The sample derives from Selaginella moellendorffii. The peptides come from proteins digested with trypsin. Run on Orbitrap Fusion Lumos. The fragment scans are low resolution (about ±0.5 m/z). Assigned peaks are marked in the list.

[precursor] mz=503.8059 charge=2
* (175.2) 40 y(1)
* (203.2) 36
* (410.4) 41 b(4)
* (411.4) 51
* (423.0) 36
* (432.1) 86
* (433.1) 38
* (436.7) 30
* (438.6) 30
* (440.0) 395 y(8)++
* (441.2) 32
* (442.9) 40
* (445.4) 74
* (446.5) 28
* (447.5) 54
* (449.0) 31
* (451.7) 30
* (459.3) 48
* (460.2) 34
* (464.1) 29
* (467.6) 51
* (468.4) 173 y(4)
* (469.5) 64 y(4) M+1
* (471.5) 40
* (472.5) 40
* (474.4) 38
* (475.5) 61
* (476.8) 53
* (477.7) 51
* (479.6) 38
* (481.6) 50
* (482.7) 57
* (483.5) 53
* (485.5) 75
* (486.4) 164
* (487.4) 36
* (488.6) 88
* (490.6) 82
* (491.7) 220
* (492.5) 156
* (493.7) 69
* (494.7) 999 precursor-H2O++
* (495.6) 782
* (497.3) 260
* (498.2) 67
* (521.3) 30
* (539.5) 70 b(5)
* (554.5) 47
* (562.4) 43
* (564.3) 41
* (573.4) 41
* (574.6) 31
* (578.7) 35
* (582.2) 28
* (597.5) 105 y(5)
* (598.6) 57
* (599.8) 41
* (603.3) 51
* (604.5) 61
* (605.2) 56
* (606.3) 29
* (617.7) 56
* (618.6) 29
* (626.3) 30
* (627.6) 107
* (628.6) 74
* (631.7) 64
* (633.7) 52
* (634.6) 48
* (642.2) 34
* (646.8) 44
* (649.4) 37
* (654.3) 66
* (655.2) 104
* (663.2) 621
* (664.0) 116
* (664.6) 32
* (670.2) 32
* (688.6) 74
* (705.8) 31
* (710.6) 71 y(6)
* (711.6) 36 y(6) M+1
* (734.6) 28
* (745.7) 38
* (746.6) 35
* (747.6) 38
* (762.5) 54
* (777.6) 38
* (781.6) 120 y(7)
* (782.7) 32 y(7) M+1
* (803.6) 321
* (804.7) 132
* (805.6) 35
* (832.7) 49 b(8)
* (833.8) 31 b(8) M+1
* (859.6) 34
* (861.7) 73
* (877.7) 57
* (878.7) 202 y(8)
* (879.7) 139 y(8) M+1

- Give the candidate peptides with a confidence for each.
  KPAIEPPVR
Confidence: 98%

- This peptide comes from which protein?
  Transmembrane 9 superfamily member (SELMODRAFT_167843, D8R477), residues 464 to 472 (not unique: other genes encoding it, 1).

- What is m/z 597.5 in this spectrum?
  For m/z 597.5, the assignment is y(5): the last 5 residues (EPPVR), charge 1+.

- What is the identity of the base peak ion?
  The ion at m/z 494.7 is precursor-H2O++, corresponding to the whole peptide after loss of water.